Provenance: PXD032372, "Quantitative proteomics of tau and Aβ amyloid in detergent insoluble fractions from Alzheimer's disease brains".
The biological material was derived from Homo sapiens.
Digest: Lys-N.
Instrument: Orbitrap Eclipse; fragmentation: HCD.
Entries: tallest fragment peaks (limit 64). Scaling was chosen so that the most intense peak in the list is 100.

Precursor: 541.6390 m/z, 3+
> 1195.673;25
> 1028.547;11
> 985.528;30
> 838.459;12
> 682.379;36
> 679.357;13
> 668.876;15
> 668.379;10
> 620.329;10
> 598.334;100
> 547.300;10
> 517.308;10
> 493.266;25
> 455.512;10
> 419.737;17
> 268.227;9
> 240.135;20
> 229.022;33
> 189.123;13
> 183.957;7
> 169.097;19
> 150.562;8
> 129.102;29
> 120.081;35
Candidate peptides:
#1 KAGIFPSHFPLPAAVA (90%)
Modifications: none
Molecular formula: C79H119N19O18
Monoisotopic mass: 1621.8980 Da
Precursor mass error: -1.8 ppm
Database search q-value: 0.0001
Taxon: Homo sapiens
Residues the ladder does not order: K1-F5, P6-H8, P10-L11, P12-A13, V15-A16
Matched peaks: 189.123 = y2; 517.308 = b5; 838.459 = b8; 419.737 = b8 2+; 985.528 = b9; 493.266 = b9 2+; 1195.673 = b11; 598.334 = b11 2+; 682.379 = b13 2+; 240.135 = b3-NH3; 120.081 = b3-H2O 2+; 169.097 = internal PA; 679.357 = internal PSHFPL